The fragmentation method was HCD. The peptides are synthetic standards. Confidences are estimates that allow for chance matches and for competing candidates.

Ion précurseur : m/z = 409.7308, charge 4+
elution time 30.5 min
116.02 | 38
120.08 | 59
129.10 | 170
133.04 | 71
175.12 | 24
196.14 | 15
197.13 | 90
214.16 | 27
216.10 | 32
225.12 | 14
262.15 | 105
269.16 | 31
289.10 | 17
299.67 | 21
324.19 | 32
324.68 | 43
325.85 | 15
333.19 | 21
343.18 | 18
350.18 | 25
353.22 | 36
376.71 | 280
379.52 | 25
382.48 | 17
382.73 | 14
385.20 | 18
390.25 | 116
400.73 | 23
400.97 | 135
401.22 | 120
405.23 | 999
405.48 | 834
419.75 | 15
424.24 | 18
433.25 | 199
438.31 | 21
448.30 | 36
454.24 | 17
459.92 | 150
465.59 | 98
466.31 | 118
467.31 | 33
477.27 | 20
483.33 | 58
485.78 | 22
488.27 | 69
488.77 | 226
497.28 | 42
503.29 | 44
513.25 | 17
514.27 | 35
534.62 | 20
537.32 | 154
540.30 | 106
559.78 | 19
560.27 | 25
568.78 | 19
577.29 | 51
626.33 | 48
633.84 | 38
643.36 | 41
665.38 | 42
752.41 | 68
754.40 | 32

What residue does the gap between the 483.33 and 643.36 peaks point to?
The residue matching the gap of 160.03 is cysteine (C) with carbamidomethylation, residue mass 160.03.

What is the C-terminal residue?
Residue: arginine (R).

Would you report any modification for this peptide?
Yes, it carries carbamidomethylation on C5.

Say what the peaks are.
175.12 (y1) | 262.15 (y2) | 390.25 (y3) | 537.32 (y4) | 269.16 (y4++) | 665.38 (y5) | 333.19 (y5++) | 752.41 (y6) | 376.71 (y6++) | 433.25 (y7++) | 497.28 (y8++) | 577.29 (y9++) | 385.20 (y9+++) | 633.84 (y10++) | 465.59 (y11+++) | 503.29 (y12+++) | 483.33 (b4) | 643.36 (b5) | 324.19 (y5-H2O++) | 324.68 (y5-NH3++) | 424.24 (y7-H2O++) | 488.27 (y8-H2O++) | 488.77 (y8-NH3++) | 568.78 (y9-NH3++) | 225.12 (b2-NH3) | 353.22 (b3-NH3) | 626.33 (b5-NH3) | 754.40 (b6-NH3) | 477.27 (b8-H2O++) | 214.16 (a2) | 405.23 (p-H2O++++) | 405.48 (p-NH3++++) | 216.10 (internal-SQ) | 289.10 (internal-C[+57.0215]Q) | 120.08 (F immonium) | 133.04 (C(cam) immonium)

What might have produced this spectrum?
QLKLC[+57.0215]QLSQFKSR
Probability correct: 99%

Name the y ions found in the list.
y1, y2, y3, y4, y5, y6, y7, y8, y9, y10, y11 and y12.

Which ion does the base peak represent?
Assignment for m/z 405.23: p-H2O++++, i.e. the whole peptide after loss of water.

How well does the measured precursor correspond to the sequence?
From the calculated m/z, 409.7304, an error of +0.9 ppm follows.